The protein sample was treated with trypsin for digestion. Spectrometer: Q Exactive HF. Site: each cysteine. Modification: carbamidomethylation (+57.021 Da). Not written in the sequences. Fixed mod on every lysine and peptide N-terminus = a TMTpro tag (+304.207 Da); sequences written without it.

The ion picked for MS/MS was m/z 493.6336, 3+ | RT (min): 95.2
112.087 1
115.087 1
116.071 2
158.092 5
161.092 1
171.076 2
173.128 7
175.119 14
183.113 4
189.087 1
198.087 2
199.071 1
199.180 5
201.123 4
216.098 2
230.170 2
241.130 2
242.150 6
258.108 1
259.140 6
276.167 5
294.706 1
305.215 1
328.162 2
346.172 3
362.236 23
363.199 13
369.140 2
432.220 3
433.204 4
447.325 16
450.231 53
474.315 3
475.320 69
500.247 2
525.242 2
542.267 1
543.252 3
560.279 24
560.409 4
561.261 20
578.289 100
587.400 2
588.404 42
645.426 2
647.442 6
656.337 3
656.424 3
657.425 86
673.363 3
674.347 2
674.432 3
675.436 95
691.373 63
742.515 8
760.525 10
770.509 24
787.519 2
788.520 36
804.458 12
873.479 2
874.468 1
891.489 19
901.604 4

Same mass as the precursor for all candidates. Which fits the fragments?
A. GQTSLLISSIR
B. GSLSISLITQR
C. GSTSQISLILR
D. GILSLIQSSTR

Option D. b and y ions with a match: 2 for A, 2 for B, 2 for C and 14 for D.

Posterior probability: 99%
Marked peaks:
578.289 → y5
675.436 → b4
657.425 → b4-H2O
475.320 → b2
691.373 → y6
450.231 → y4
588.404 → b3
788.520 → b5
770.509 → b5-H2O
560.279 → y5-H2O
362.236 → b1
561.261 → y5-NH3
891.489 → y8
447.325 → a2
175.119 → y1
363.199 → y3
804.458 → y7
760.525 → a5
173.128 → int(LS-CO)
259.140 → y2-NH3
647.442 → a4
242.150 → int(IQ)
276.167 → y2
158.092 → y1-NH3
183.113 → int(LS-H2O)
201.123 → int(LS)
560.409 → a3
901.604 → b6
433.204 → y4-NH3
346.172 → y3-NH3
673.363 → y6-H2O
432.220 → y4-H2O
171.076 → int(ST-H2O)
873.479 → y8-H2O
674.347 → y6-NH3
198.087 → int(QS-H2O)
216.098 → int(QS)
189.087 → int(ST)
112.087 → imm R-NH3
305.215 → whole tag
874.468 → y8-NH3
161.092 → int(ST-CO)